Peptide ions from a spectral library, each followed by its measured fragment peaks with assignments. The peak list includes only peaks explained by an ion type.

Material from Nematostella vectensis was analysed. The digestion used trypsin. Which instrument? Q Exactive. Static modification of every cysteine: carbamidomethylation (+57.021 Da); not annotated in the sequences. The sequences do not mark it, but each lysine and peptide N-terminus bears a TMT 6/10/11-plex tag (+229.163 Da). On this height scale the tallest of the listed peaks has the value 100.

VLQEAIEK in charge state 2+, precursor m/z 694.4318
101.071 3 Imm-Q
102.055 2 Imm-E
230.169 100 intact tag
242.149 3 internal LQ
258.107 1 internal QE
301.242 25 a1
329.144 1 internal QEA
329.237 39 b1
371.192 2 internal LQE
376.274 33 y1
414.326 3 a2
442.228 2 internal LQEA
442.321 20 b2
487.305 2 y2-H2O
505.317 19 y2
542.384 3 a3
570.379 18 b3
618.400 12 y3
671.427 8 y4-H2O
689.437 18 y4
699.420 20 b4
742.466 2 a5
770.457 20 b5
800.471 4 y5-H2O
818.479 14 y5
855.546 2 a6
883.541 11 b6
928.528 3 y6-H2O
929.513 6 y6-NH3
946.537 14 y6
1012.586 10 b7
1059.620 26 y7
Reliability: firm, 99%

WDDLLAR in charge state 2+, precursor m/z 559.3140
112.087 11 Imm-R-NH3
157.108 3 y1-H2O
157.133 2 internal LA-CO
158.092 21 y1-NH3
175.118 100 y1
185.128 3 internal LA
199.179 4 internal LL-CO
227.174 4 internal LL
229.118 3 internal DL
229.129 20 y2-NH3
230.169 48 intact tag
246.155 10 y2
342.214 5 y3-NH3
344.143 4 internal DDL
359.238 4 y3
388.252 5 a1
416.247 9 b1
457.225 1 internal DDLL
472.323 66 y4
531.273 20 b2
550.306 3 parent-H2O++
570.319 2 y5-NH3
587.349 26 y5
646.301 96 b3
702.375 12 y6
731.385 3 a4
759.384 58 b4
844.476 6 a5
872.467 26 b5
Reliability: firm, 99%

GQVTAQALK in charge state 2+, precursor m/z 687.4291
101.071 2 Imm-Q
200.102 2 internal AQ
230.169 100 intact tag
259.196 5 a1
287.190 19 b1
376.274 60 y1
387.254 18 a2
415.249 54 b2
486.322 23 a3
489.358 30 y2
514.317 34 b3
560.395 33 y3
587.370 4 a4
597.354 4 b4-H2O
615.364 32 b4
670.443 3 y4-H2O
671.427 6 y4-NH3
759.489 23 y5
786.465 8 a6
814.459 41 b6
857.504 3 a7
860.536 35 y6
885.495 42 b7
959.605 15 y7
970.587 3 a8
998.580 25 b8
1087.665 6 y8
Reliability: firm, 99%